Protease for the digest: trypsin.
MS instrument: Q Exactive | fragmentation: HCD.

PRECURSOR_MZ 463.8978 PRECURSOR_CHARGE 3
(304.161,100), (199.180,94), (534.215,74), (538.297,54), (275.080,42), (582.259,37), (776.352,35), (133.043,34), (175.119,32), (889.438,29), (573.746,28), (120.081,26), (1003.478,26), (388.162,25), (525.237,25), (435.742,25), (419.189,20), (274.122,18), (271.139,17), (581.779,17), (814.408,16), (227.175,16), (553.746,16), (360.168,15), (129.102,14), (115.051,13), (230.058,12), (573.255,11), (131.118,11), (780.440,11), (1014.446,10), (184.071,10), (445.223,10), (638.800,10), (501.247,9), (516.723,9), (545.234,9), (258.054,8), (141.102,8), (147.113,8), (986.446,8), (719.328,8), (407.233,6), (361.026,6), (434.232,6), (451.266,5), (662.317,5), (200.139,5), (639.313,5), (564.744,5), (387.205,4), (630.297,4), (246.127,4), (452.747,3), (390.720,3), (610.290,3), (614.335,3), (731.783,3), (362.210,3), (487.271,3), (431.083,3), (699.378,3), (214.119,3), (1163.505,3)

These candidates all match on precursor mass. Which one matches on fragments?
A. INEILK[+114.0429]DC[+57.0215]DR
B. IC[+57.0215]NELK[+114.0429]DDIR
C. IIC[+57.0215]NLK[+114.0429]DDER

C: IIC[+57.0215]NLK[+114.0429]DDER. Matches (b and y ions) = 3 for A, 5 for B and 15 for C.

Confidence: almost certain, 99%
Peak annotations: 175.12: y1; 304.16: y2; 419.19: y3; 534.22: y4; 776.35: y5; 889.44: y6; 445.22: y6²⁺; 1003.48: y7; 1163.51: y8; 582.26: y8²⁺; 638.80: y9²⁺; 227.18: b2; 387.21: b3; 501.25: b4; 614.34: b5; 986.45: y7-NH3; 573.26: y8-H2O²⁺; 573.75: y8-NH3²⁺; 199.18: a2; 246.13: int(IC[+57.0215]-CO); 274.12: int(IC[+57.0215]); 275.08: int(C[+57.0215]N); 388.16: int(IC[+57.0215]N); 133.04: C(cam) immonium